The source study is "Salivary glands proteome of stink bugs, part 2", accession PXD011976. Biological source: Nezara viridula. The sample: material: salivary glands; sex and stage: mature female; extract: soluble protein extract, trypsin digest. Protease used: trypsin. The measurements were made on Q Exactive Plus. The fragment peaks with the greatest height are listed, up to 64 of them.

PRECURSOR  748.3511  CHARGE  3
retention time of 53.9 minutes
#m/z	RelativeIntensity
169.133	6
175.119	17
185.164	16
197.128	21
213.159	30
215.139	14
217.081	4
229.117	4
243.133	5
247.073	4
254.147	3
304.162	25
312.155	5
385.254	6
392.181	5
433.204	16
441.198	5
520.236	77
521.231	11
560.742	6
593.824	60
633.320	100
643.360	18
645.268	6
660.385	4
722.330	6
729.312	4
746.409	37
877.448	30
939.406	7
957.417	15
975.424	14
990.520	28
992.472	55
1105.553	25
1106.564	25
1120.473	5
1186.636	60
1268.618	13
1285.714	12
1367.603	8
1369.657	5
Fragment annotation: 175.119 -> y1 | 304.162 -> y2 | 433.204 -> y3 | 520.236 -> y4 | 633.320 -> y5 | 746.409 -> y6 | 877.448 -> y7 | 992.472 -> y8 | 1105.553 -> y9 | 1268.618 -> y10 | 1369.657 -> y11 | 243.133 -> b2 | 645.268 -> b6 | 975.424 -> b9 | 312.155 -> b3-H2O | 441.198 -> b4-H2O | 957.417 -> b9-H2O | 1120.473 -> b10-H2O | 215.139 -> a2 | 217.081 -> int. SE | 229.117 -> int. LD | 247.073 -> int. DM | 392.181 -> int. YLD | 1106.564 -> y9 iso1
Candidate: ELSEADTQTYLDMILSEER - near certain, 99%
PTMs: none; Monoisotopic mass: 2242.0311 Da; Matched intensity: 63%; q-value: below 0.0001; Observed mass: 2242.031 Da; Order not fixed by the main ion series: E1-L2, S3-D6, T7-Q8